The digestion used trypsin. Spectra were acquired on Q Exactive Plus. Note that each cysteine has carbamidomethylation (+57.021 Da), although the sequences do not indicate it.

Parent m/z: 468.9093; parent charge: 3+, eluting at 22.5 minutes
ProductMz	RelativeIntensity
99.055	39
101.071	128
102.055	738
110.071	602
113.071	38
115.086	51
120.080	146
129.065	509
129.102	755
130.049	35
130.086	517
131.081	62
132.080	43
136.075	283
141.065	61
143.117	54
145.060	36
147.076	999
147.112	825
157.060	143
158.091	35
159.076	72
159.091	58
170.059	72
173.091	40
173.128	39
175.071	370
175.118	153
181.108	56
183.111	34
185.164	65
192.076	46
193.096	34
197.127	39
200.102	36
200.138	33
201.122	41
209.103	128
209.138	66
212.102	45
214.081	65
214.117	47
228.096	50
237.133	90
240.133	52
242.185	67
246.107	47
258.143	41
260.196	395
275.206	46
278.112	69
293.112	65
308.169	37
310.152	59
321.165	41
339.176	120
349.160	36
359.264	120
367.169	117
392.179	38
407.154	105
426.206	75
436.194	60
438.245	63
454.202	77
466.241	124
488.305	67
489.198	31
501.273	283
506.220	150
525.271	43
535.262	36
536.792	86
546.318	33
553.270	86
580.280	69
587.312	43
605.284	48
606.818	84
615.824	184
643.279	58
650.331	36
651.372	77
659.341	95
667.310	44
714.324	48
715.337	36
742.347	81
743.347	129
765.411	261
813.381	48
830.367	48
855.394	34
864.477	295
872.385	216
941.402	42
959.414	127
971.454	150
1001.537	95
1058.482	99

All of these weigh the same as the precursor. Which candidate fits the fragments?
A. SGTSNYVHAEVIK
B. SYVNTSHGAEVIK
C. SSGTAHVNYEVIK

Answer: C (SSGTAHVNYEVIK).

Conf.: secure, 99%
Interpreted peaks: a2+ at 147.076, y1+ at 147.112, y1-H2O+ at 129.102, E immonium at 102.055, H immonium at 110.071, y1-NH3+ at 130.086, y2+ at 260.196, b2+ at 175.071, y7+ at 864.477, Y immonium at 136.075, y8++ at 501.273, y6+ at 765.411, y11++ at 615.824, VNYE internal at 506.220, b2-H2O+ at 157.060, AH internal at 209.103, y3+ at 359.264, GTAH internal at 367.169, NYE internal at 407.154, y12++ at 659.341, y8+ at 1001.537, HV internal at 237.133, y9++ at 536.792, y11-H2O++ at 606.818, y5+ at 651.372, GT internal at 159.076, NY internal at 278.112, y4+ at 488.305, y2-H2O+ at 242.185, HV-CO internal at 209.138, YE internal at 293.112, b3-H2O+ at 214.081, GT-CO internal at 131.081, GT-H2O internal at 141.065, TAH internal at 310.152, AH-CO internal at 181.108, SGT-H2O internal at 228.096, VN internal at 214.117, SGT internal at 246.107, y10++ at 587.312, TA internal at 173.091, YEV internal at 392.179, AHV internal at 308.169, SG internal at 145.060, y12-H2O++ at 650.331